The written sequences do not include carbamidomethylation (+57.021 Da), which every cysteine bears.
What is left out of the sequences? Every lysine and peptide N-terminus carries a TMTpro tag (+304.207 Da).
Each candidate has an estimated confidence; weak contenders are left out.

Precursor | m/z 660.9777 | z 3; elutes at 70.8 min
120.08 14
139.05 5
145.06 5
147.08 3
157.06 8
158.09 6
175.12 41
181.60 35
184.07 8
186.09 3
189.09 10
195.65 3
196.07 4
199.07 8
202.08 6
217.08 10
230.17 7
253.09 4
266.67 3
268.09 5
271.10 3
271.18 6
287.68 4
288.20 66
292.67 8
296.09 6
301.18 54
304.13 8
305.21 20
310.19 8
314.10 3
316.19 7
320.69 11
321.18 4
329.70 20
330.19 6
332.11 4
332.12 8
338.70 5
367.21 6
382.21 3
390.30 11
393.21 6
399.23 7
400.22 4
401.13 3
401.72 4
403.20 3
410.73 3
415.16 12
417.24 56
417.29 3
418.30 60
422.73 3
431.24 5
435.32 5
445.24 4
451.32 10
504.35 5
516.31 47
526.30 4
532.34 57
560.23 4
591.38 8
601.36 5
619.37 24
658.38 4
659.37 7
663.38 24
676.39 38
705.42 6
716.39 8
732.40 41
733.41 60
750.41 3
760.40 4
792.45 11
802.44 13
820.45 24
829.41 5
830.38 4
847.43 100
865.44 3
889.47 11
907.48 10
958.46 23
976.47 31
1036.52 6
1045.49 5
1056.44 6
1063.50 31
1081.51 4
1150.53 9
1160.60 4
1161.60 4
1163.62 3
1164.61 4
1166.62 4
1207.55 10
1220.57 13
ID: LNSGGSSEDS[Phospho]FVEIR - 99%
Modified residues: phosphorylation on S10; Formula: C74[13C]7H131N20[15N]2O33P; Theoretical neutral mass: 1979.9162 Da; Intensity explained: 72%; Bonds covered: 14 of 14; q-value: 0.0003; Neutral mass: 1979.911 Da; Order not fixed by the main ion series: none
Assigned peaks: {"y7-H3PO4+": 847.43, "y2+": 288.20, "b5+": 733.41, "b1+": 418.30, "b2+": 532.34, "y3+": 417.24, "y4+": 516.31, "y1+": 175.12, "y6-H3PO4+": 732.40, "b4+": 676.39, "y8-H3PO4+": 976.47, "y9-H3PO4+": 1063.50, "b6+": 820.45, "b3+": 619.37, "y5+": 663.38, "intact tag": 305.21, "F immonium": 120.08, "b6-H2O+": 802.44, "b10-H3PO4+": 1220.57, "b7-H2O+": 889.47, "a1+": 390.30, "a6+": 792.45, "y11-H3PO4+": 1207.55, "int(SE-CO)": 189.09, "b7+": 907.48, "int(SE)": 217.08, "y10-H3PO4+": 1150.53, "int(NS-H2O)": 184.07, "a3+": 591.38, "int(SE-H2O)": 199.07, "b5-NH3+": 716.39, "b4-NH3+": 659.37, "y3-H2O+": 399.23, "int(NS)": 202.08, "a5+": 705.42, "b8+": 1036.52, "y1-NH3+": 158.09, "y8-H2O+": 1056.44, "y2-NH3+": 271.18, "int(SG)": 145.06, "a2+": 504.35, "b3-H2O+": 601.36, "y6+": 830.38, "b4-H2O+": 658.38, "int(SED)": 332.11, "y3-NH3+": 400.22, "int(SED-H2O)": 314.10}

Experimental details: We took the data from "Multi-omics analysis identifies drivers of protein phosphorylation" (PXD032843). The sample was prepared from Mus musculus. Recorded for this sample: strain: Collaborative Cross strains (mixed in multiplex); material: heart; treatment: fasted 6 hours; extract: Fe-NTA phosphopeptide enrichment; multiplexed samples: male and female mice of 58 Collaborative Cross strains plus pooled reference. The protease used was trypsin. MS2 fragmentation method: HCD.